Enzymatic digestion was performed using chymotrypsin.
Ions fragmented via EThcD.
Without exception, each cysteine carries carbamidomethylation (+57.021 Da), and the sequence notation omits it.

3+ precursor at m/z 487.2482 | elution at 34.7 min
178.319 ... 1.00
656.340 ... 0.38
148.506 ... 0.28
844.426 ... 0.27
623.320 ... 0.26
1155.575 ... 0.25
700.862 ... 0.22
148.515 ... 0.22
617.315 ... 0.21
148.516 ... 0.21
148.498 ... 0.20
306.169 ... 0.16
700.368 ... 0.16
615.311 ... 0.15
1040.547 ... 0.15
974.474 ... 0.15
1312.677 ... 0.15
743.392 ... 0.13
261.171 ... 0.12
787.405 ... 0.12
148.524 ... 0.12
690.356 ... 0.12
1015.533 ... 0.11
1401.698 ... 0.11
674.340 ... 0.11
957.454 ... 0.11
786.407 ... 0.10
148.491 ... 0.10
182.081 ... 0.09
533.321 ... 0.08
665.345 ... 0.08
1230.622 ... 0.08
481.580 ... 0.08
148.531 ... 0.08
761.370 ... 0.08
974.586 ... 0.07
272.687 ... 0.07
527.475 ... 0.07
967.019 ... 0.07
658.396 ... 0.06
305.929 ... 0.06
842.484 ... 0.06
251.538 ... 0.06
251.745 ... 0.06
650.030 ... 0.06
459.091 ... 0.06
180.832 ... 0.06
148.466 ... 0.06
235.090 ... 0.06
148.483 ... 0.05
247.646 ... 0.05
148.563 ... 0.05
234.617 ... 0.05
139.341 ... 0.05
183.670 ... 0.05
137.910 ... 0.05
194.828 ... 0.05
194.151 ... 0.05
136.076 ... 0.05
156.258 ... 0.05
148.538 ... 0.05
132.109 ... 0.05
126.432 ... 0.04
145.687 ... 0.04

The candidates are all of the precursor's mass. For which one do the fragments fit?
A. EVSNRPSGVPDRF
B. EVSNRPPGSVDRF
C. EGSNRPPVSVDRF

The peptide is EVSNRPSGVPDRF (A).

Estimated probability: 0.99
Annotated peaks: 690.356 y6, 306.169 z2, 617.315 z5, 674.340 z6, 761.370 z7, 700.368 c6, 787.405 c7, 844.426 c8, 1040.547 c10, 1155.575 c11, 656.340 c12++, 1312.677 y12-H2O, 1015.533 z9+H